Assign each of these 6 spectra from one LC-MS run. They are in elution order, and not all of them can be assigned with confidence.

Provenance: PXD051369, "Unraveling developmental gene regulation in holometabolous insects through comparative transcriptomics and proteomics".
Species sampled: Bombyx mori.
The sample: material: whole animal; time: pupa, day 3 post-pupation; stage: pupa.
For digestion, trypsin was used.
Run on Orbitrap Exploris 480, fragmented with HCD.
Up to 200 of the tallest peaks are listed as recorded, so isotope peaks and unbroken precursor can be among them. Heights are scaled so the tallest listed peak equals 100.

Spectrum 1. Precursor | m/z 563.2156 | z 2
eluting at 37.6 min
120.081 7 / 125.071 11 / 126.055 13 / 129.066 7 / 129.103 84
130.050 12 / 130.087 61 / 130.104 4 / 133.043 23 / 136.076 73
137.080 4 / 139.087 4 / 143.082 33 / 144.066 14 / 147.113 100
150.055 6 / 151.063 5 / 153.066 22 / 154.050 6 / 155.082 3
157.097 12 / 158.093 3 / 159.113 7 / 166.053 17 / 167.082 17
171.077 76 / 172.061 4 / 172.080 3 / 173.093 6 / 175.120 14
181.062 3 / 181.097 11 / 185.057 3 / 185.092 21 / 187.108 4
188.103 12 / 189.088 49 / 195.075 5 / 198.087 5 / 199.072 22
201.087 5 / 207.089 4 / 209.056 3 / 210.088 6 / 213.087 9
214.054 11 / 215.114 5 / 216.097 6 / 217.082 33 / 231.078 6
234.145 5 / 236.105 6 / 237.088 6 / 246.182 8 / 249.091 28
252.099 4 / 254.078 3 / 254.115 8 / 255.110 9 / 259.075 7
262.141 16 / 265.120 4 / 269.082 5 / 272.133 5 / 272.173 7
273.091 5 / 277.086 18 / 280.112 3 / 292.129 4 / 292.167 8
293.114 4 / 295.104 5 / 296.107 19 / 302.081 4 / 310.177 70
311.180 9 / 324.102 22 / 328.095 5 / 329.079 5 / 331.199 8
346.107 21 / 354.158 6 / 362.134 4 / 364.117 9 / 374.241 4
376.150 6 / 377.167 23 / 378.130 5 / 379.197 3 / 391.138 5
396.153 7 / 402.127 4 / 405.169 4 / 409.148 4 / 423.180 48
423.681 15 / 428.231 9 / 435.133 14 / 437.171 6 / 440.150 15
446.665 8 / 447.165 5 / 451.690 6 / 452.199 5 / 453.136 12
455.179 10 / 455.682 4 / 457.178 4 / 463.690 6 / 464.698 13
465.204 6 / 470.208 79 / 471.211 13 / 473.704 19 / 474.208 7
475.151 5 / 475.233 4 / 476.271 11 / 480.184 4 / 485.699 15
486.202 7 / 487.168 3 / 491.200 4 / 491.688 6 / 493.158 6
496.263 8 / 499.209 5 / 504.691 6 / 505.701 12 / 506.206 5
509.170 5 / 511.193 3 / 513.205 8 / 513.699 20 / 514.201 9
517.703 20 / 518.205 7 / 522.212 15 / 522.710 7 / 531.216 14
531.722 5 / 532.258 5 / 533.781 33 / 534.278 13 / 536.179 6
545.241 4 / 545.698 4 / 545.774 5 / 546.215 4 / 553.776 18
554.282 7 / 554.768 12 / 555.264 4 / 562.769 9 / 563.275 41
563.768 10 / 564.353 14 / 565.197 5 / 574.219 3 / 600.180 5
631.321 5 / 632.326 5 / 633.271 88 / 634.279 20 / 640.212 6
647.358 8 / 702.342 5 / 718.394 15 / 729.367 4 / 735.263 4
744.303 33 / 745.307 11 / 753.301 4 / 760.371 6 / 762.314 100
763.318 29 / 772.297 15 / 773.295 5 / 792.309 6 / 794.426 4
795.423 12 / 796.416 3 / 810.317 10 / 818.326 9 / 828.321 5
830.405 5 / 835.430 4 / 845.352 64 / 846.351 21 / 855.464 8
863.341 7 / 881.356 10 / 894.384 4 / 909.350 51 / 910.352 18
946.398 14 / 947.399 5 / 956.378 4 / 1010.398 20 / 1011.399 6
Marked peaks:
mz,ion
762.31,y5
147.11,y1
633.27,y4
129.10,y1-H2O
470.21,y3
136.08,immonium Y
310.18,y2
845.35,y6-CH4SO
130.09,y1-NH3
909.35,y6
189.09,a2
423.18,y6-CH4SO^2
217.08,b2
744.30,y5-H2O
763.32,y5 13C
249.09,internal-TM[Oxidation]
133.04,immonium C(cam)
324.10,internal-YC[Carbamidomethyl]
199.07,b2-H2O
346.11,b3-H2O
846.35,y6-CH4SO 13C
1010.40,y7
634.28,y4 13C
296.11,internal-YC[Carbamidomethyl]-CO
473.70,y7-CH4SO^2
277.09,internal-M[Oxidation]E
910.35,y6 13C
423.68,y6-CH4SO^2 13C
440.15,internal-M[Oxidation]EY
946.40,y7-CH4SO
531.22,precursor-CH4SO^2
471.21,y3 13C
505.70,y7^2
745.31,y5-H2O 13C
455.18,y6^2
311.18,y2 13C
364.12,b3
292.17,y2-H2O
446.67,y6-NH3^2
474.21,y7-CH4SO^2 13C
259.08,internal-M[Oxidation]E-H2O
1011.40,y7 13C
493.16,b4
947.40,y7-CH4SO 13C
531.72,precursor-CH4SO^2 13C
452.20,y3-H2O
600.18,internal-M[Oxidation]EYC[Carbamidomethyl]
447.17,y6-NH3^2 13C
506.21,y7^2 13C
475.15,b4-H2O
293.11,internal-EY
265.12,internal-EY-CO
137.08,immonium Y 13C
455.68,y6^2 13C
130.10,y1-H2O 13C
487.17,internal-YC[Carbamidomethyl]Y
Candidate: N[Deamidated]TM[Oxidation]EYC[Carbamidomethyl]YK (confident, 99%)
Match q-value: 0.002
Residues whose order the peaks leave open: none

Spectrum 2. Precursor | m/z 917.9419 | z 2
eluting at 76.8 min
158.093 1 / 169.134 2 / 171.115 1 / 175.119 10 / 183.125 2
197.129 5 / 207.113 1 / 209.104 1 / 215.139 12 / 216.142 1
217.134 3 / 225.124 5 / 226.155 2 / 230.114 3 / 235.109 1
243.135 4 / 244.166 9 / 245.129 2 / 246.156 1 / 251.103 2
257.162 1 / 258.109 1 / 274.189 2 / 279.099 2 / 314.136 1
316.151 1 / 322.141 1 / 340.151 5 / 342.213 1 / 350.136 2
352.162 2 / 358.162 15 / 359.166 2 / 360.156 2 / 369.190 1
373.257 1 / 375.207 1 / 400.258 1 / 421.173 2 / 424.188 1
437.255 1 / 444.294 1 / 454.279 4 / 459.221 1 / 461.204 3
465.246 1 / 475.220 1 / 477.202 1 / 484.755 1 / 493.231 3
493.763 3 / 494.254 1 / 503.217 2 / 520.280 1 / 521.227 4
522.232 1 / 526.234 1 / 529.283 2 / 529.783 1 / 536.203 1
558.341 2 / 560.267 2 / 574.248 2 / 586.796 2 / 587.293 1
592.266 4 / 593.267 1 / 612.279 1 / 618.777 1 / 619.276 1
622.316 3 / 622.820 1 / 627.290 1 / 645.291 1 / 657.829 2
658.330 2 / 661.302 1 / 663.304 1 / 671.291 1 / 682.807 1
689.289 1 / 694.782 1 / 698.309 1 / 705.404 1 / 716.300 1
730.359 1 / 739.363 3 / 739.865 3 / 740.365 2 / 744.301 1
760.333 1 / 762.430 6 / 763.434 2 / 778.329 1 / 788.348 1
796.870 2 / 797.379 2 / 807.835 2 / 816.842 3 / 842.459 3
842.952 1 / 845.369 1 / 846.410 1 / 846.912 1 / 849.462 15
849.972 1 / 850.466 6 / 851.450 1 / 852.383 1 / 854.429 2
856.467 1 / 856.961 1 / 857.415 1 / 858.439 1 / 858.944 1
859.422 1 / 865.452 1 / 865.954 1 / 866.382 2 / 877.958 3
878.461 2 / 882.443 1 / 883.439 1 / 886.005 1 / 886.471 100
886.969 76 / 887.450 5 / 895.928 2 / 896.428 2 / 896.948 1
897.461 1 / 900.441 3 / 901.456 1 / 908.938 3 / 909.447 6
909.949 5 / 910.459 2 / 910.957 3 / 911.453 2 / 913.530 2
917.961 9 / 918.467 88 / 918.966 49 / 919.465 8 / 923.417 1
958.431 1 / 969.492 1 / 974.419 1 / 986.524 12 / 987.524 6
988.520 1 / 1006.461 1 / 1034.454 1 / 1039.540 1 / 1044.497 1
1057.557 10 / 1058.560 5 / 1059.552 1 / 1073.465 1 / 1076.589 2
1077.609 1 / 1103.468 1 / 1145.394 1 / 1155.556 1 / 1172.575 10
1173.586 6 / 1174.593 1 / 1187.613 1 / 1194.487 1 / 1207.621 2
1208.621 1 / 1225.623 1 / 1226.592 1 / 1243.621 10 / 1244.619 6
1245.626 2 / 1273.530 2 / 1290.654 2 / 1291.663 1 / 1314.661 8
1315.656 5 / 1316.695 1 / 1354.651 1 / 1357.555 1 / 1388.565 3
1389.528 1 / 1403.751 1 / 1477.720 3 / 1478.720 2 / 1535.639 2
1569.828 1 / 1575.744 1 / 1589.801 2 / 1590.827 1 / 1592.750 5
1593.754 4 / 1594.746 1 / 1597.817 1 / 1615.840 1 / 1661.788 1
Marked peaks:
mz,ion
849.46,y8
358.16,b3
215.14,a2
986.52,y9
1172.58,y11
1243.62,y12
175.12,y1
1057.56,y10
1314.66,y13
1244.62,y12 13C
909.45,precursor-H2O^2 13C
987.52,y9 13C
762.43,y7
850.47,y8 13C
1173.59,y11 13C
225.12,b2-H2O
340.15,b3-H2O
1058.56,y10 13C
1315.66,y13 13C
1592.75,y15
909.95,precursor-H2O^2 13C2
1593.75,y15 13C
521.23,b4
243.14,b2
592.27,b5
739.36,y14^2
739.87,y14^2 13C
908.94,precursor-H2O^2
1477.72,y14
493.76,y9^2
493.23,a4
622.32,y12^2
797.38,y15^2 13C
574.25,b5-H2O
350.14,internal-DYA
657.83,y13^2
796.87,y15^2
763.43,y7 13C
586.80,y11^2
279.10,internal-DY
1478.72,y14 13C
359.17,b3 13C
503.22,b4-H2O
1245.63,y12 13C2
658.33,y13^2 13C
529.28,y10^2
558.34,y5
910.46,precursor-H2O^2 13C3
421.17,internal-DYAA
251.10,internal-DY-CO
740.37,y14^2 13C2
274.19,y2
622.82,y12^2 13C
1174.59,y11 13C2
587.29,y11^2 13C
1594.75,y15 13C2
593.27,b5 13C
988.52,y9 13C2
705.40,y6
216.14,a2 13C
373.26,y3
663.30,b6
209.10,internal-AH
1226.59,y12-NH3
846.41,y16^2
778.33,b7
444.29,y4
235.11,internal-YA
258.11,internal-AAD
1155.56,y11-NH3
520.28,y10-H2O^2
645.29,b6-H2O
484.76,y9-H2O^2
529.78,y10^2 13C
1039.54,y10-H2O
158.09,y1-NH3
207.11,internal-YA-CO
257.16,y2-NH3
171.12,internal-AV
730.36,y14-H2O^2
969.49,y9-NH3
846.91,y16^2 13C
1225.62,y12-H2O
522.23,b4 13C
1073.47,b10
Candidate: [Acetyl]-TVDYAADAHSGFNAVVR (probable, 85%)
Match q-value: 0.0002
Protein: Putative cuticle protein (BmorCPR63, C0H6Q5)
Position in protein: 66-82
Residues whose order the peaks leave open: none

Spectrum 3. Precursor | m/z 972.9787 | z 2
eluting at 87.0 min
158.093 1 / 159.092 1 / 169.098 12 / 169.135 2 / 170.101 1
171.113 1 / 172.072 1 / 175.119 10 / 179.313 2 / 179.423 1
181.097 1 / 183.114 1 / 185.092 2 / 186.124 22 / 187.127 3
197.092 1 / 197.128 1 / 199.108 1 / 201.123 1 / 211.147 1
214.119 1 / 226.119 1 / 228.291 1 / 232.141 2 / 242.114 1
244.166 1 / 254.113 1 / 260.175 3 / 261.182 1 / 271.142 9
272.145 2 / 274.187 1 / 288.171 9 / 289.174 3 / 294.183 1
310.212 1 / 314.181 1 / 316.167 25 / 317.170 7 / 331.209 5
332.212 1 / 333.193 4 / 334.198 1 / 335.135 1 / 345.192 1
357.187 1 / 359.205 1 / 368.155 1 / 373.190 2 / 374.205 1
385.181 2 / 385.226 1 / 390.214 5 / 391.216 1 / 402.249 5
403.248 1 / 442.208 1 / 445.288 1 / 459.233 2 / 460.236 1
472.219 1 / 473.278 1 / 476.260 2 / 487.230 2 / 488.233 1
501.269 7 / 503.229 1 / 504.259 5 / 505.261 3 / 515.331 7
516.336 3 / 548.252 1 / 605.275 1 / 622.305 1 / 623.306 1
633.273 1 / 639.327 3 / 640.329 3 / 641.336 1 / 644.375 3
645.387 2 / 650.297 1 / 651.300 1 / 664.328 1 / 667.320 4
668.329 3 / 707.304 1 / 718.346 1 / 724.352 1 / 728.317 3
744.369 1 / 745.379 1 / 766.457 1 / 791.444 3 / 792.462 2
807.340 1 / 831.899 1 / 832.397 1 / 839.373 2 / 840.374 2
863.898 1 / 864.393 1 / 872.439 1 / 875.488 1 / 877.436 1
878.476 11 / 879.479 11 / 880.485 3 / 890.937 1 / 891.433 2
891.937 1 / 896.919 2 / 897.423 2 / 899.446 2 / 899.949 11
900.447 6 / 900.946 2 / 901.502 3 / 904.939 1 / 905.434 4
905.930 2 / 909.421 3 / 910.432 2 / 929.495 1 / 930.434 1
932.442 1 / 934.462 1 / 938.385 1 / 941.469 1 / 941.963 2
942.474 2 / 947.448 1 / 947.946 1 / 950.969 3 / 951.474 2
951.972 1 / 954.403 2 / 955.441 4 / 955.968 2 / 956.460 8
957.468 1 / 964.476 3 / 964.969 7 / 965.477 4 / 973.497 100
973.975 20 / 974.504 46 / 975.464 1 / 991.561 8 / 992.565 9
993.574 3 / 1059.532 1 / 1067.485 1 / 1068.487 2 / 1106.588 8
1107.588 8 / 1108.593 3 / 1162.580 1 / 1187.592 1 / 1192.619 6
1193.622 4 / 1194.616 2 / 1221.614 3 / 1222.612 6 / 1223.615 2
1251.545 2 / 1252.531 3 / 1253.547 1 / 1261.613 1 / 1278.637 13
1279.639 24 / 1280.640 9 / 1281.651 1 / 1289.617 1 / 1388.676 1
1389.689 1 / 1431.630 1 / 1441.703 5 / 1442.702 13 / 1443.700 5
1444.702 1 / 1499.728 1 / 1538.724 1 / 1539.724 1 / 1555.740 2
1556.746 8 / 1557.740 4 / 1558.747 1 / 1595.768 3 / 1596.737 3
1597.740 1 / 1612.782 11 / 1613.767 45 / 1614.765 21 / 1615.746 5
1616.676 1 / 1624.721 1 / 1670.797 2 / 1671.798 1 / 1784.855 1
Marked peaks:
mz,ion
316.17,b2-NH3
1278.64,y12
878.48,y8
879.48,y8 13C
175.12,y1
992.57,y9 13C
1107.59,y10 13C
1106.59,y10
991.56,y9
317.17,b2-NH3 13C
515.33,y5
1441.70,y13
331.21,y3
402.25,y4
504.26,b4
390.21,b3
667.32,b5
333.19,b2
791.44,y7
1108.59,y10 13C2
644.38,y6
1596.74,b14-H2O
639.33,a5
516.34,y5 13C
880.49,y8 13C2
1221.61,y11
505.26,b4 13C
668.33,b5 13C
993.57,y9 13C2
1555.74,y14
891.43,y16-NH3^2 13C
373.19,b3-NH3
487.23,b4-NH3
954.40,b8
839.37,b7
899.45,y16^2
476.26,a4
891.94,y16-NH3^2 13C2
1539.72,y14-NH3 13C
403.25,y4 13C
391.22,b3 13C
650.30,b5-NH3
357.19,internal-K[Carbamidomethyl]GN
332.21,y3 13C
890.94,y16-NH3^2
1597.74,b14-H2O 13C
1261.61,y12-NH3
1067.49,b9
274.19,y2
158.09,y1-NH3
335.14,internal-GNY
314.18,y3-NH3
488.23,b4-NH3 13C
1538.72,y14-NH3
334.20,b2 13C
651.30,b5-NH3 13C
Candidate: FK[Carbamidomethyl]GNYGDDISFELAGVR (likely, 70%); alternatively [Carbamidomethyl]-FKGNYGDDISFELAGVR (unlikely, 5%)
The fragments leave the site open.

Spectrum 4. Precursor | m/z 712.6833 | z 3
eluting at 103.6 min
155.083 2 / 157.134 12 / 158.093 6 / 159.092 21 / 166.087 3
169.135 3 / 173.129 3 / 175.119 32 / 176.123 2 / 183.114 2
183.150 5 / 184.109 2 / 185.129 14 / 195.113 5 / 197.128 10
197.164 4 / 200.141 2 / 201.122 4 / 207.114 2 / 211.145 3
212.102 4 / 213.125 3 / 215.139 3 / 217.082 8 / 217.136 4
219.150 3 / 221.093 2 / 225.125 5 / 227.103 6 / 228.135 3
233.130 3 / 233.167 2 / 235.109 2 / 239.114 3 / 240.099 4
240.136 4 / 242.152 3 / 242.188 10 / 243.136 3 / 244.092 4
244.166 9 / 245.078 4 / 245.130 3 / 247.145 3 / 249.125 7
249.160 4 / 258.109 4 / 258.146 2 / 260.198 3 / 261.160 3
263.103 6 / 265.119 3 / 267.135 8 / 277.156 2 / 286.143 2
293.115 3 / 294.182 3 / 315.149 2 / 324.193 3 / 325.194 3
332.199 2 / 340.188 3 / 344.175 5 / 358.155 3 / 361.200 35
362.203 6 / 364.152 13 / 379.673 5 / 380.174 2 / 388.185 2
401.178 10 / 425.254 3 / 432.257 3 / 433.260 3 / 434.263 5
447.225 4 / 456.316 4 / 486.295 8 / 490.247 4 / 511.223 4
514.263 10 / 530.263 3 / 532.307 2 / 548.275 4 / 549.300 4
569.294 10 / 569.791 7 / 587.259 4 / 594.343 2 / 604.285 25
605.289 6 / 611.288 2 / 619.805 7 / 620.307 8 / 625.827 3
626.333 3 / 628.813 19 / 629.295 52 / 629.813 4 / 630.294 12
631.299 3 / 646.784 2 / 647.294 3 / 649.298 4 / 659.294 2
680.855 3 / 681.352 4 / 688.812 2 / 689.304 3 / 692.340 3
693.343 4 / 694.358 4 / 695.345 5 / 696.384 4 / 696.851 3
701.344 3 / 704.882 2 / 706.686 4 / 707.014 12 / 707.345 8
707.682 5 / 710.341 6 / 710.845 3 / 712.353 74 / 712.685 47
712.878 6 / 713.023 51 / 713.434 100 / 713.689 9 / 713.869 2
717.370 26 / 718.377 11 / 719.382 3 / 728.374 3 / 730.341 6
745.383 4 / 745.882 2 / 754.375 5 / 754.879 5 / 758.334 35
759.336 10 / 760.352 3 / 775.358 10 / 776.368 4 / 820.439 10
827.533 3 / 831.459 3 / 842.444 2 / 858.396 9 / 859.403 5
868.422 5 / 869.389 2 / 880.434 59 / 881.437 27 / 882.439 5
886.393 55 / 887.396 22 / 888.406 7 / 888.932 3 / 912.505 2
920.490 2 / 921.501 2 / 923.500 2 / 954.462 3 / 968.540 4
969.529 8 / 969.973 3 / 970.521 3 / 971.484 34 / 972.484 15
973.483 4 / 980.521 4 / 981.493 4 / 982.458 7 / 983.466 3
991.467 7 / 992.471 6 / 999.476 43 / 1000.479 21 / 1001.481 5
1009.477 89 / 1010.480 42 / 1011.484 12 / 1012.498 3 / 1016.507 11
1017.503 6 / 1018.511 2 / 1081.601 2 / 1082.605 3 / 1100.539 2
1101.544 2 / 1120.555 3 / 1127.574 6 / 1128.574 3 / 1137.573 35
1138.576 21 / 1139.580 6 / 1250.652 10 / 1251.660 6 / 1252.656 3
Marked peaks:
mz,ion
1009.48,y7
880.43,y6
886.39,b7
629.30,b5
713.02,precursor^3 13C
712.69,precursor^3
999.48,b8
1010.48,y7 13C
361.20,y2
1137.57,y8
758.33,b6
971.48,a8
175.12,y1
881.44,y6 13C
717.37,y5
604.29,y4
887.40,b7 13C
1000.48,b8 13C
1138.58,y8 13C
159.09,immonium W
628.81,b10^2
972.48,a8 13C
1011.48,y7 13C2
630.29,b5 13C
707.01,precursor-NH3^3
718.38,y5 13C
1250.65,y9
759.34,b6 13C
569.29,y8^2
401.18,b3
242.19,internal-LK
514.26,b4
858.40,a7
707.35,precursor-NH3^3 13C
217.08,internal-DE-CO
620.31,b10-H2O^2 13C
888.41,b7 13C2
619.81,b10-H2O^2
991.47,y7-H2O
982.46,b8-NH3
569.79,y8^2 13C
249.13,b4-NH3^2
605.29,y4 13C
992.47,y7-H2O 13C
1127.57,b9
710.34,b11^2
1251.66,y9 13C
158.09,y1-NH3
362.20,y2 13C
1139.58,y8 13C2
730.34,a6
882.44,y6 13C2
859.40,a7 13C
344.18,y2-NH3
707.68,precursor-NH3^3 13C2
379.67,b6^2
1001.48,b8 13C2
249.16,internal-YI-CO
490.25,y3
240.14,internal-KE-H2O
745.38,y11-H2O^2
240.10,internal-EQ-H2O
681.35,y10-NH3^2
706.69,precursor-H2O^3
587.26,y4-NH3
973.48,a8 13C2
244.09,internal-NE
258.11,internal-EQ
245.08,internal-DE
710.85,b11^2 13C
265.12,internal-EY-CO
625.83,y9^2
983.47,b8-NH3 13C
1120.56,y8-NH3
626.33,y9^2 13C
701.34,b11-H2O^2
242.15,internal-QL
631.30,b5 13C2
1128.57,b9 13C
719.38,y5 13C2
228.14,internal-IN
1252.66,y9 13C2
293.12,internal-EY
680.86,y10-H2O^2
315.15,b5^2
277.16,internal-YI
200.14,internal-IN-CO
745.88,y11-H2O^2 13C
380.17,b6^2 13C
258.15,internal-KE
176.12,y1 13C
Candidate: [Acetyl]-RSDLDEQLKEYINEWR (possible, 60%)

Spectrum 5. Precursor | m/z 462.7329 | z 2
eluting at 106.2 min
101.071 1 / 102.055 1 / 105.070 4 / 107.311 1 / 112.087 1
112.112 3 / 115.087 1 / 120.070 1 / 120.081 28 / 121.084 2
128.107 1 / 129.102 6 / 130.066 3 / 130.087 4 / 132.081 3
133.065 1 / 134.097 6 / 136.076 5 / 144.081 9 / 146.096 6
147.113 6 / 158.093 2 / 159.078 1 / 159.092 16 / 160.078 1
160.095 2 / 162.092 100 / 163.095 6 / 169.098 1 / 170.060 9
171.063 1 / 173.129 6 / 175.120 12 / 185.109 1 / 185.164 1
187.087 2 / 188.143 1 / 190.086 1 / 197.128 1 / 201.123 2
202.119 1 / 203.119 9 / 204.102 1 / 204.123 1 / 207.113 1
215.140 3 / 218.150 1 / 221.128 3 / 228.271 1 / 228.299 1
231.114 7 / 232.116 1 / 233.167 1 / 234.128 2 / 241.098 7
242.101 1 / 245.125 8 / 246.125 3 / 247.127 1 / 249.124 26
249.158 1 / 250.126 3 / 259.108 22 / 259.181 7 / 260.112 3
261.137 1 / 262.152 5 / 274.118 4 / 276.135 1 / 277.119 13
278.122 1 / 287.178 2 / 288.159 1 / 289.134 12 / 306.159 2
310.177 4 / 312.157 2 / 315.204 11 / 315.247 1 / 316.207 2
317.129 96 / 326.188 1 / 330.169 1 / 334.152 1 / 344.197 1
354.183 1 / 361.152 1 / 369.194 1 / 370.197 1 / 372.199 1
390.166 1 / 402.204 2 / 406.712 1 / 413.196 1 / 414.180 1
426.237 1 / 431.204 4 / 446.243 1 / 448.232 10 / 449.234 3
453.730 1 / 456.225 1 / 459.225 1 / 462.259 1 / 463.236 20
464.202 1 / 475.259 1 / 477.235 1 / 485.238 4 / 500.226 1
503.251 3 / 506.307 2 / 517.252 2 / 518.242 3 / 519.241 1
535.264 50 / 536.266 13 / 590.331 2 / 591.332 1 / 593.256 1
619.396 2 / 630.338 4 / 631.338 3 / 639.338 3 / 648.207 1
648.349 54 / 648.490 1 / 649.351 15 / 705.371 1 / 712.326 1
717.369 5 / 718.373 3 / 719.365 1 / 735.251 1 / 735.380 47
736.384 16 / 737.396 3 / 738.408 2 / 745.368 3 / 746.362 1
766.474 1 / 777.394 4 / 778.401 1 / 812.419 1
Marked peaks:
mz,ion
162.09,a1
648.35,y5
535.26,y4
735.38,y6
120.08,immonium F
249.12,a2
259.11,b2-H2O
159.09,immonium W
736.38,y6 13C
649.35,y5 13C
277.12,b2
536.27,y4 13C
175.12,y1
448.23,y3
245.13,y2-NH3
173.13,internal-SL-CO
163.10,a1 13C
262.15,y2
717.37,y6-H2O
630.34,y5-H2O
431.20,y3-NH3
274.12,internal-SW
260.11,b2-H2O 13C
246.13,internal-SW-CO
718.37,y6-H2O 13C
250.13,a2 13C
449.23,y3 13C
518.24,y4-NH3
631.34,y5-H2O 13C
201.12,internal-SL
121.08,immonium F 13C
517.25,y4-H2O
158.09,y1-NH3
160.10,immonium W 13C
278.12,b2 13C
112.09,immonium R-NH3
288.16,internal-SLS
453.73,precursor-H2O^2
190.09,b1
361.15,internal-SWS
459.23,b4-H2O
477.24,b4
247.13,internal-SW-CO 13C
519.24,y4-NH3 13C
Candidate: [Acetyl]-FSLSWSR (probable, 85%)
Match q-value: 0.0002
Residues whose order the peaks leave open: none

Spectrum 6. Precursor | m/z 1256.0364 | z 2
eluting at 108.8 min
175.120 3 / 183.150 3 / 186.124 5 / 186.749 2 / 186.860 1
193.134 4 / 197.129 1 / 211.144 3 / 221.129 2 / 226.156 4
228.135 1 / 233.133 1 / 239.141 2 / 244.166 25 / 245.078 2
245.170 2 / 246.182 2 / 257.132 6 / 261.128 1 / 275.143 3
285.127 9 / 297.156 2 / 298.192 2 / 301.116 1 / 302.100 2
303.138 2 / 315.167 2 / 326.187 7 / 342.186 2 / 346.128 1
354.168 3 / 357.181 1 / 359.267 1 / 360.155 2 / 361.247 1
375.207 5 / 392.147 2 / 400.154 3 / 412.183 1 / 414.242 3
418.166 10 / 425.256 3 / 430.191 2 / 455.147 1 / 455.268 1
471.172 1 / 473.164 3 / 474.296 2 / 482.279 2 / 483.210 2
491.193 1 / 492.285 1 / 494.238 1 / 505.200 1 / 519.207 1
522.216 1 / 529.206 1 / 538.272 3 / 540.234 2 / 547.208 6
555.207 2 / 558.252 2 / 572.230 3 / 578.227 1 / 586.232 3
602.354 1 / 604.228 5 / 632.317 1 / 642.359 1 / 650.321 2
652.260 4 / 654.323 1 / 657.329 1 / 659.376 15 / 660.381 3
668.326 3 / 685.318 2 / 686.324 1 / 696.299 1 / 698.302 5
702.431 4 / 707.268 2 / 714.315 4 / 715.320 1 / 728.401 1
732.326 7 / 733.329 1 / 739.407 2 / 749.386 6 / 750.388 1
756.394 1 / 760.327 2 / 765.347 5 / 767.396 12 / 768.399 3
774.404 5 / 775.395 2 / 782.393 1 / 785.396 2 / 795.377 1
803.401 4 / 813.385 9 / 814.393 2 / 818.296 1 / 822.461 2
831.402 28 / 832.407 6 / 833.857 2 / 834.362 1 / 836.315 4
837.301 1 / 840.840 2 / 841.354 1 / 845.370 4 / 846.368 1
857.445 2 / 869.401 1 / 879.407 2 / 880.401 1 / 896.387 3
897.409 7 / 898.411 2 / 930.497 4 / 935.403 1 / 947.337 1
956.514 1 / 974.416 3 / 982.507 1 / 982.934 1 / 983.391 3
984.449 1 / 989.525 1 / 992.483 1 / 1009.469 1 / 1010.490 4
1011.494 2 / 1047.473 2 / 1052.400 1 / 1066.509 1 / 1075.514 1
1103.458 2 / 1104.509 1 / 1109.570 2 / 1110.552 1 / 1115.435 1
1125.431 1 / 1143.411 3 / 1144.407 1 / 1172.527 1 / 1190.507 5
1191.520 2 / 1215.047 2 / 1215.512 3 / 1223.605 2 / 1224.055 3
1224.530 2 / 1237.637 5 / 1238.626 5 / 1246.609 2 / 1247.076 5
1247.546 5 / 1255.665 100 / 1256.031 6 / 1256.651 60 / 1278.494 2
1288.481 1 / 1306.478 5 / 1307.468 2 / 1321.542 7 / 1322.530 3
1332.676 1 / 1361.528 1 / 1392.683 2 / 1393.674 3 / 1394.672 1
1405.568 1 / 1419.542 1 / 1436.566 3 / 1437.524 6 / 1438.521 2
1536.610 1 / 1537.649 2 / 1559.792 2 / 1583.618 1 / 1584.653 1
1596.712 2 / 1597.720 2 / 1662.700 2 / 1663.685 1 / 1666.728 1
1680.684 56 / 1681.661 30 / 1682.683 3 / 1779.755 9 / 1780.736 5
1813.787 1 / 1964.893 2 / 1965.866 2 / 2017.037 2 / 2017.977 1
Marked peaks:
mz,ion
1680.68,y13
831.40,b7
244.17,y2
767.40,b7-CH4SO
418.17,b3
1779.76,y14
285.13,b2-H2O
813.39,b7-H2O
1321.54,y10
732.33,b6
547.21,b4
832.41,b7 13C
1256.03,precursor^2
186.12,internal-GK
375.21,y3
698.30,y5
604.23,b5
845.37,y6
803.40,a7
226.16,y2-H2O
652.26,y10-H2O^2
714.32,b6-H2O
668.33,b6-CH4SO
1436.57,y11
974.42,y7
400.15,b3-H2O
275.14,a2
768.40,b7-CH4SO 13C
538.27,y4
354.17,b3-CH4SO
814.39,b7-H2O 13C
315.17,internal-EGK
483.21,b4-CH4SO
360.16,internal-PFD
302.10,internal-DEG
303.14,b2
540.23,b5-CH4SO
239.14,b2-CH4SO
833.86,b14^2
707.27,internal-PFDMSE
1537.65,b13
245.17,y2 13C
840.84,y13^2
1103.46,y8
297.16,internal-EGK-H2O
245.08,internal-DE
760.33,b13-H2O^2
1583.62,y12
529.21,b4-H2O
696.30,b12-NH3^2
733.33,b6 13C
455.15,internal-C[Carbamidomethyl]YM
846.37,y6 13C
471.17,internal-FC[Carbamidomethyl]Y
1419.54,y11-NH3
1075.51,b9
346.13,internal-SEE
982.93,y16^2
578.23,internal-PFDMS
1813.79,b15
715.32,b6-H2O 13C
834.36,b14^2 13C
1172.53,b10-H2O
197.13,internal-VP
Candidate: [Acetyl]-M[Oxidation]LDEGKVPFDMSEEFC[Carbamidomethyl]YMPK (probable, 90%)
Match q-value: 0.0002
Residues whose order the peaks leave open: M1-L2, M11-S12, P19-K20